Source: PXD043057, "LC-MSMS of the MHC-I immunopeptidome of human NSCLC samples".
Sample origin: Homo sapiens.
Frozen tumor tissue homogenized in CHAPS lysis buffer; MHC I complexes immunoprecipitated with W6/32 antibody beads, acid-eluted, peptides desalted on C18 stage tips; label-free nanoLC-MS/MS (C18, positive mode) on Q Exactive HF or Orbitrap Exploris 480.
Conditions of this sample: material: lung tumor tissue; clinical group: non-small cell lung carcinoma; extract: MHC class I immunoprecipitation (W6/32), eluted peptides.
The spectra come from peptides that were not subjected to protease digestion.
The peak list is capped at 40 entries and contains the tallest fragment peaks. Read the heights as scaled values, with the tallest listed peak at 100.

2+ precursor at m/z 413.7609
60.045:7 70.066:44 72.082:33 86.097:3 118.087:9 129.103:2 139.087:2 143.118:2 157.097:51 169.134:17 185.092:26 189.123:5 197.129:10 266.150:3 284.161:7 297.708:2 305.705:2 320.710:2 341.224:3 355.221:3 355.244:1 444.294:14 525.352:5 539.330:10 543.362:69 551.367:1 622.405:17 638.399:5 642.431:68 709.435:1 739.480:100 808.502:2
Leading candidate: SPVVRVAV [99%]
Modified residues: none
Cleavages seen: 7 of 7
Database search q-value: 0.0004
Measured neutral mass: 825.507 Da
Ion assignments: {"a1": 60.045, "imm(P)": 70.066, "imm(V)": 72.082, "y1": 118.087, "a2": 157.097, "internal PV-CO": 169.134, "b2": 185.092, "y2": 189.123, "internal PV": 197.129, "b3-H2O": 266.150, "b3": 284.161, "b7(2+)": 355.221, "internal VVR": 355.244, "y4": 444.294, "b5": 539.330, "y5": 543.362, "internal PVVRV": 551.367, "internal PVVRVA": 622.405, "b6": 638.399, "y6": 642.431, "b7": 709.435, "y7": 739.480}